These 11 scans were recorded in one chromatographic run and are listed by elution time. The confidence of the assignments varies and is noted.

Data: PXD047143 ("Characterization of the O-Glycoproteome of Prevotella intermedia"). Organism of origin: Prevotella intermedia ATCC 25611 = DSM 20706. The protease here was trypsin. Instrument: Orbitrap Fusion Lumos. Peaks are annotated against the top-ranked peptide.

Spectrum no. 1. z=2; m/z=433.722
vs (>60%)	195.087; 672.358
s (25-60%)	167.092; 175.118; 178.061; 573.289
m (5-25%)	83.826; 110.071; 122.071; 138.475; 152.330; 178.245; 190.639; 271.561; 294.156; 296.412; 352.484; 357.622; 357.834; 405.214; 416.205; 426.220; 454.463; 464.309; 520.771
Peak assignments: 110.071 imm H, 167.092 a2, 175.118 y1, 195.087 b2, 294.156 b3, 405.214 y6^2, 426.220 y3, 573.289 y4, 672.358 y5
Top candidate: GHVFNHR - secure
Modified residues: none
Calculated monoisotopic mass: 865.4307 Da
Share of listed intensity explained: 68%
Observed mass: 865.429 Da

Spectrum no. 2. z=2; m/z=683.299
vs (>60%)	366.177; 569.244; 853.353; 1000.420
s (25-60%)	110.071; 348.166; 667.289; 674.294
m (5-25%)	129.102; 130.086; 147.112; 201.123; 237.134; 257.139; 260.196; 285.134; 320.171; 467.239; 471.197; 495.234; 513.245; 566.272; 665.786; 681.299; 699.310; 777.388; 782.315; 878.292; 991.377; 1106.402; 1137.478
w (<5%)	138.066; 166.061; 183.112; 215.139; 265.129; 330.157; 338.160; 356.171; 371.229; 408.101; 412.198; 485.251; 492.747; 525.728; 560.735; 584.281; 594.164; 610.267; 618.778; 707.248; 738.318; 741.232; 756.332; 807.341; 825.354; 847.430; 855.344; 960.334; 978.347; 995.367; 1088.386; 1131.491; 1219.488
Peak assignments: 110.071 imm H, 129.102 y1-H2O, 130.086 y1-NH3, 147.112 y1, 201.123 a2, 237.134 VH internal, 257.139 HF-CO internal, 260.196 y2, 285.134 HF internal, 348.166 b3-H2O, 356.171 HFA internal, 366.177 b3, 371.229 y3-NH3, 408.101 GC(cys)Q internal, 471.197 HFAD internal, 485.251 a4, 495.234 b4-H2O, 513.245 b4, 560.735 y9-NH3^2, 566.272 b5-H2O, 569.244 y9^2, 584.281 b5, 610.267 y4, 618.778 y10^2, 667.289 y5, 674.294 prec-H2O^2, 681.299 b6-H2O, 699.310 b6, 738.318 b7-H2O, 756.332 b7, 782.315 y6, 853.353 y7, 960.334 b8-H2O, 978.347 b8, 1000.420 y8, 1088.386 b9-H2O, 1106.402 b9, 1137.478 y9, 1219.488 b10
Top candidate: EVHFADGC(cys)QLK - probable
Modified residues: cysteinylation on C8
Calculated monoisotopic mass: 1364.5853 Da
Share of listed intensity explained: 88%
Observed mass: 1364.583 Da

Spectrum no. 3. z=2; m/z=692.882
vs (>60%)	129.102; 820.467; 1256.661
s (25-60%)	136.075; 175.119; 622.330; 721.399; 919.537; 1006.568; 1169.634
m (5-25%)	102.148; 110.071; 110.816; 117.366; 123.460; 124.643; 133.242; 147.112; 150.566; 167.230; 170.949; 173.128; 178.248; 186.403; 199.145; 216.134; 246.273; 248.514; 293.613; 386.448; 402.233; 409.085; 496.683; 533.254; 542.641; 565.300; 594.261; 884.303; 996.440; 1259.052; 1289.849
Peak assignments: 136.075 imm Y, 175.119 y1, 199.145 VV internal, 216.134 b2, 565.300 b5, 622.330 y6, 721.399 y7, 919.537 y9, 1006.568 y10, 1169.634 y11, 1256.661 y12
Top candidate: KSYSVVVGSFGVR - secure
Modified residues: none
Calculated monoisotopic mass: 1383.7510 Da
Share of listed intensity explained: 39%
Observed mass: 1383.749 Da

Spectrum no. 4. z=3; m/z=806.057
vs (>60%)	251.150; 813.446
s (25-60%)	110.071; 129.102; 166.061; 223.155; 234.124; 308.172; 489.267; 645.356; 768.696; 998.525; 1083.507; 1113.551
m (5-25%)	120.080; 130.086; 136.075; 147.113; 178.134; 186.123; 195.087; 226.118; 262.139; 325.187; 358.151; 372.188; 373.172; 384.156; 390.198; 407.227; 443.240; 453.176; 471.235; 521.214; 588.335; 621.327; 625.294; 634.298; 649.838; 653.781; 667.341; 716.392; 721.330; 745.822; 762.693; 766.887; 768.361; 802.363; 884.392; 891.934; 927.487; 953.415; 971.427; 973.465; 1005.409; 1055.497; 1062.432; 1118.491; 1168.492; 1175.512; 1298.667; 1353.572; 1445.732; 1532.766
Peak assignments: 110.071 imm H, 120.080 imm F, 129.102 y1-H2O, 130.086 y1-NH3, 136.075 imm Y, 147.113 y1, 186.123 GK internal, 195.087 HG internal, 223.155 a2, 226.118 PAG internal, 251.150 b2, 262.139 y2, 308.172 b3, 325.187 PAGV internal, 358.151 HGY internal, 372.188 y3-H2O, 373.172 y3-NH3, 384.156 GYY internal, 390.198 y3, 407.227 y8^2, 443.240 a4, 471.235 b4, 489.267 y4, 521.214 HGYY internal, 588.335 y5, 621.327 y12^2, 634.298 b5, 645.356 y6, 649.838 y13^2, 716.392 y7, 721.330 b6, 766.887 y15^2, 768.361 y21^3, 768.696 y21^3 M+1, 802.363 b14^2, 813.446 y8, 884.392 b7, 891.934 y17^2, 927.487 y9, 953.415 b8-H2O, 971.427 b8, 973.465 y18^2, 998.525 y10, 1083.507 y20^2, 1113.551 y11, 1118.491 b9, 1175.512 b10, 1298.667 y13, 1445.732 y14, 1532.766 y15
Top candidate: IHGYYSYSFGKN(deam)ANPAGVVQDK - secure
Modified residues: deamidation on N12
Calculated monoisotopic mass: 2415.1495 Da
Share of listed intensity explained: 83%
Observed mass: 2415.149 Da

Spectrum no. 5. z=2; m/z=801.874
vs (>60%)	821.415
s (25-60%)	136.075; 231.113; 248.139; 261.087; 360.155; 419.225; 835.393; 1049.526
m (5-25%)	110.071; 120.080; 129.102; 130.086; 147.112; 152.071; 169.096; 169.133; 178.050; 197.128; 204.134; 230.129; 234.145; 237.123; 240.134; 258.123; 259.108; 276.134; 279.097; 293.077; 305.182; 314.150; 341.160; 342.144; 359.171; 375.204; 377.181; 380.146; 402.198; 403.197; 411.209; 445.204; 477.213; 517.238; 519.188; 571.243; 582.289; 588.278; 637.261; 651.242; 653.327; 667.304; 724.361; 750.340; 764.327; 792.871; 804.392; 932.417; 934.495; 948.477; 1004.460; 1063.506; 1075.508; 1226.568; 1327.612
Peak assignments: no assignments
Top candidate: unassigned
Observed mass: 1601.733 Da

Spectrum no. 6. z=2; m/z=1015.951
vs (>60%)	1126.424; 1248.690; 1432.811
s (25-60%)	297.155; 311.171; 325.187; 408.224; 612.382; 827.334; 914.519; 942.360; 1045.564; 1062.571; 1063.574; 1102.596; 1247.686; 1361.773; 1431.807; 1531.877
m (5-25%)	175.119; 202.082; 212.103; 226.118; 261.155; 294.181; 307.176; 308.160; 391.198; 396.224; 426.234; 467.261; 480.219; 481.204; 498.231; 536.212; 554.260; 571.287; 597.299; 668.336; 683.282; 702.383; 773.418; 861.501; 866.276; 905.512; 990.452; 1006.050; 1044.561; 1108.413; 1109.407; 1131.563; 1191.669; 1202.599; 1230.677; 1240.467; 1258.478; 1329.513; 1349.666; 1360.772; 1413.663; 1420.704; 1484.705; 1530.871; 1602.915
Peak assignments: no assignments
Top candidate: unidentified
Observed mass: 2029.887 Da

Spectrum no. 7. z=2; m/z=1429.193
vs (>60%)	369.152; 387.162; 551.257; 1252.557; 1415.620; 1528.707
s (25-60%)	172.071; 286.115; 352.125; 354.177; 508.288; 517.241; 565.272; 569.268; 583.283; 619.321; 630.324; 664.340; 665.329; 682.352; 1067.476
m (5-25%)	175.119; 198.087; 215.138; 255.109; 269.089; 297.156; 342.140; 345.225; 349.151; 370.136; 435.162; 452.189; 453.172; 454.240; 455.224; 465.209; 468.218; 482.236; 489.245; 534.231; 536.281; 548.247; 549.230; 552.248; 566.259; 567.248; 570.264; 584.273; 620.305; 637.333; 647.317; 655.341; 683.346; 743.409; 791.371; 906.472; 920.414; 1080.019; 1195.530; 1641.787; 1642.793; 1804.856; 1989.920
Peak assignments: 172.071 b2, 175.119 y1, 215.138 TI internal, 269.089 b3-NH3, 286.115 b3, 345.225 y3, 349.151 GQY internal, 354.177 PAGQ internal, 369.152 b4-H2O, 370.136 b4-NH3, 387.162 b4, 482.236 b5-H2O, 508.288 y4, 517.241 PAGQY internal, 583.283 b6-H2O, 584.273 b6-NH3, 619.321 y5-H2O, 620.305 y5-NH3, 630.324 PAGQYI internal, 637.333 y5, 682.352 b7-H2O, 791.371 y7, 920.414 y8, 1067.476 y9, 1195.530 y10, 1252.557 y11, 1415.620 y12, 1528.707 y13, 1641.787 y14, 1642.793 y14 M+1, 1804.856 y15, 1989.920 y17
Top candidate: NGNTITVPAGQYILYGQFED(-h2o)GEYGIR - favoured or NGNTITVPAGQYILYGQFEDGE(-h2o)YGIR - outside chance
The peaks do not settle the modification site.
Observed mass: 2856.371 Da

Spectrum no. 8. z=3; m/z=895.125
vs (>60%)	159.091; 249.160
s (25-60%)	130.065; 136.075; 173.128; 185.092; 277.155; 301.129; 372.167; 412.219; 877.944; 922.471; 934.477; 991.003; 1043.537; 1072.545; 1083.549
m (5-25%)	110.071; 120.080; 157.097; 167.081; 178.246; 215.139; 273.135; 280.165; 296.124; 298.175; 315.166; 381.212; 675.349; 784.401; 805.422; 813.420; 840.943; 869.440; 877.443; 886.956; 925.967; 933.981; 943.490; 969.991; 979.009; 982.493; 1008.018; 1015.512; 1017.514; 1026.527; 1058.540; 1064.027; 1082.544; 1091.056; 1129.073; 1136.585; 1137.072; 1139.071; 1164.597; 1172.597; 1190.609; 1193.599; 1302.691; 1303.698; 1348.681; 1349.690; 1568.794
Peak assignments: 159.091 imm W, 675.349 y6-H2O, 784.401 y15^2, 877.443 y16^2, 877.944 y16^2 M+1, 933.981 y17^2, 934.477 y17^2 M+1, 1568.794 b15-NH3
Top candidate: NANTRATSLWAAATRMATTAM(ox)QSLK as its M+1 isotope - outside chance or NANTRATSLWAAATRM(ox)ATTAMQSLK as its M+1 isotope - outside chance
The peaks do not settle the modification site.
Observed mass: 2682.353 Da (M+1 peak)

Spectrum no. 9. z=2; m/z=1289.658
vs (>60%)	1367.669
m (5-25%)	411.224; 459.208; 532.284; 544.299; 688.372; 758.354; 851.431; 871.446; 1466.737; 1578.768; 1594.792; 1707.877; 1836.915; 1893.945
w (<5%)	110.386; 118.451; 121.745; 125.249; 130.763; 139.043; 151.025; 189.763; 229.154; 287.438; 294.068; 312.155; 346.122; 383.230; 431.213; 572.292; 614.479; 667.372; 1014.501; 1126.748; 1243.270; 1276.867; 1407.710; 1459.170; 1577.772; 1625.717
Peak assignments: 312.155 b3-H2O, 346.122 ESD(me) internal, 431.213 a4, 459.208 b4, 532.284 y4, 544.299 a5, 572.292 b5, 688.372 y6, 851.431 y7, 871.446 b8, 1014.501 y8, 1367.669 y12, 1466.737 y13, 1577.772 y14-NH3, 1578.768 y14-NH3 M+1, 1594.792 y14, 1707.877 y15, 1836.915 y16, 1893.945 y17
Top candidate: IESD(me)LLGELQVPANAYYGVQTQR - uncertain or IE(me)SDLLGELQVPANAYYGVQTQR - outside chance
The peaks do not settle the modification site.
Observed mass: 2577.301 Da

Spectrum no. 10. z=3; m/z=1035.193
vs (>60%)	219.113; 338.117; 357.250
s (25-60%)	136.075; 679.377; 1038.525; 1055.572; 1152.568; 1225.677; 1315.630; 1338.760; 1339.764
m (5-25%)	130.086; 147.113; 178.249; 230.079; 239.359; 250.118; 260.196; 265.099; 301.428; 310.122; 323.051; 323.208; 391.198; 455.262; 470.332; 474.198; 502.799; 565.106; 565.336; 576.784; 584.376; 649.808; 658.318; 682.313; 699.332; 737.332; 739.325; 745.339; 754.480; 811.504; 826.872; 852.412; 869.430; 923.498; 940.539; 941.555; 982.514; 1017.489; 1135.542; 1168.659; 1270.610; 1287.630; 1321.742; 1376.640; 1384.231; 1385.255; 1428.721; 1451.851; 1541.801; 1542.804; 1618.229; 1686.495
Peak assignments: 130.086 y1-NH3, 136.075 imm Y, 147.113 y1, 260.196 y2, 310.122 a2, 323.208 PPK internal, 338.117 b2, 357.250 y3, 391.198 NYI internal, 470.332 y4, 474.198 NPFD internal, 565.336 PPKLE internal, 584.376 y5, 679.377 PPKLEN internal, 745.339 b12^2, 754.480 y7, 811.504 y8, 826.872 b13^2, 940.539 y9, 1055.572 y10, 1168.659 y11, 1225.677 y12, 1321.742 y13-NH3, 1338.760 y13, 1339.764 y13 M+1, 1451.851 y14
Top candidate: (carb)-YMPPKLENPFDNYIIGLDEGAVNIPLK - uncertain or (carb)-YMPPKLENPFDNYILGLDEGAVNIPLK - uncertain
The I/L forms fit the peaks equally well.
Observed mass: 3102.557 Da

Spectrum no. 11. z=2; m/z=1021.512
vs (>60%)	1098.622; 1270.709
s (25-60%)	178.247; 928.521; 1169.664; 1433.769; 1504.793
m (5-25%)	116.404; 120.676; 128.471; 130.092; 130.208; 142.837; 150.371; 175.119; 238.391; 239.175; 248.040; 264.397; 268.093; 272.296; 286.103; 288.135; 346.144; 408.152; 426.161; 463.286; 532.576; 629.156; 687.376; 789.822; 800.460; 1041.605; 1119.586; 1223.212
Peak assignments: 175.119 y1, 286.103 b3-H2O, 687.376 y6, 800.460 y7, 928.521 y8, 1041.605 y9, 1098.622 y10, 1169.664 y11, 1270.709 y12, 1433.769 y13, 1504.793 y14
Top candidate: DTSFSAYTAGLQIAAQVE(me)R - probable
Modified residues: methylation on E18
Calculated monoisotopic mass: 2041.0116 Da
Share of listed intensity explained: 59%
Observed mass: 2041.009 Da